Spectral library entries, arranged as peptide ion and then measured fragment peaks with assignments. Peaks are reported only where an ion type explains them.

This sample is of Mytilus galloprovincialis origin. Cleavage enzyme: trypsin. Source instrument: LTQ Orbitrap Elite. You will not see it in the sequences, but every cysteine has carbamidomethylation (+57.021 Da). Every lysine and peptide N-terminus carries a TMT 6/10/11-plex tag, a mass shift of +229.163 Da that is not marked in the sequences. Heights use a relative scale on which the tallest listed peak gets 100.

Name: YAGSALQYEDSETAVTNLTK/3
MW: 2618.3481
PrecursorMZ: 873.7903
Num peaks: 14
136.076 32 immonium Y
230.170 46 cleaved tag
376.276 24 y1
477.323 32 y2
590.408 12 y3
608.323 23 b4
679.361 100 b5
704.450 19 y4
792.449 45 b6
805.498 36 y5
904.564 16 y6
920.505 92 b7
975.603 16 y7
1212.601 12 b9
How sure: very strong, 99%

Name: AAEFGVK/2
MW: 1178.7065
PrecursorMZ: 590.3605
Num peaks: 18
230.170 100 cleaved tag
273.212 14 a1
301.207 21 b1
344.248 5 a2
372.243 16 b2
376.275 33 y1
473.292 14 a3
501.287 34 b3
532.366 18 y3
620.356 6 a4
648.354 15 b4
679.432 24 y4
705.377 21 b5
776.450 15 a6
804.444 17 b6
808.478 11 y5
879.514 28 y6
1179.708 21 parent
How sure: very strong, 99%

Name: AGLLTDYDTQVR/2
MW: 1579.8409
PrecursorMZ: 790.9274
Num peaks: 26
101.071 10 immonium Q
136.076 27 immonium Y
158.092 12 y1-NH3
175.119 52 y1
230.113 11 TQ internal
230.170 77 cleaved tag
257.161 11 y2-NH3
273.212 26 a1
301.207 22 b1
358.229 37 b2
443.318 27 a3
471.313 53 b3
503.294 100 y4
556.400 8 a4
584.397 37 b4
685.445 16 b5
781.383 84 y6
800.471 85 b6
896.408 16 y7
963.533 12 b7
997.454 22 y8
1078.562 54 b8
1110.541 28 y9
1179.603 13 b9
1223.622 9 y10
1280.645 39 y11
How sure: very strong, 99%

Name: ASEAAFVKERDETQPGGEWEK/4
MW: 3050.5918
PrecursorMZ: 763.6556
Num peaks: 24
120.081 14 immonium F
159.092 32 immonium W
212.104 7 PGG internal
230.171 100 cleaved tag
273.213 10 a1
301.208 13 b1
341.146 18 PGGE internal
376.276 65 y1
487.310 8 y2-H2O
505.318 67 y2
517.282 23 b3
588.321 12 b4
659.357 36 b5
691.399 69 y3
806.425 18 b6
820.442 11 y4
877.461 39 y5
905.493 7 b7
934.483 60 y6
1031.536 88 y7
1142.564 9 y8-NH3
1371.683 9 y10-H2O
1993.078 15 a14
2021.072 20 b14
How sure: very strong, 99%